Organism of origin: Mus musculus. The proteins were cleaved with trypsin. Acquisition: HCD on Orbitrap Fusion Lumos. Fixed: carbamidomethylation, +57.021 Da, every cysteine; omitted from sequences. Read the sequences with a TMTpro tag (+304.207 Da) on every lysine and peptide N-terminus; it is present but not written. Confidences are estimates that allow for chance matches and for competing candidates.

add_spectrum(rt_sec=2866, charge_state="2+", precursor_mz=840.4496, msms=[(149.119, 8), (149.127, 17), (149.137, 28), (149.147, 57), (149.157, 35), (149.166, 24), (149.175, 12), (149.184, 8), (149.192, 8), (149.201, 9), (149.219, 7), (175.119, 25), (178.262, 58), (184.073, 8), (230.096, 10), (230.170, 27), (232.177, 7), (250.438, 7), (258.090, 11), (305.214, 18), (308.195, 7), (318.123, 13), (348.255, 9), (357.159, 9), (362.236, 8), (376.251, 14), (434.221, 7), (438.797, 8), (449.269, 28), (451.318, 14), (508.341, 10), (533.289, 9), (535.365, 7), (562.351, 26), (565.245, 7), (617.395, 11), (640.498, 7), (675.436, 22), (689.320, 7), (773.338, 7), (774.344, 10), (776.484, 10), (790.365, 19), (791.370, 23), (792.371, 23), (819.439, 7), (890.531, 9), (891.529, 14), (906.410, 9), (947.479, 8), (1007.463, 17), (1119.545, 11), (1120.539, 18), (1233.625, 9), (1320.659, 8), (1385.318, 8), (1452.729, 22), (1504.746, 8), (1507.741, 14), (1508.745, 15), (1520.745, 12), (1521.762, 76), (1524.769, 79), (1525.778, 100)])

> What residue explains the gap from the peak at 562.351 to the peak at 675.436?
The residue mass of leucine or isoleucine (L/I) is 113.084, which matches the gap of 113.085.

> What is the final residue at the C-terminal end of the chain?
Arginine, R.

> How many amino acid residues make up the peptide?
Its length is 12 residues.

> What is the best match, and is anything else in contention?
  GSIITNPCVVCR (0.99)

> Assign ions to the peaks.
ion	m/z
b2+	449.269
b3+	562.351
y1+	175.119
b4+	675.436
y6+	790.365
cleaved tag	305.214
y2-NH3+	318.123
b5+	776.484
b6+	890.531
y4+	533.289
b1+	362.236
y6-NH3+	773.338
y3+	434.221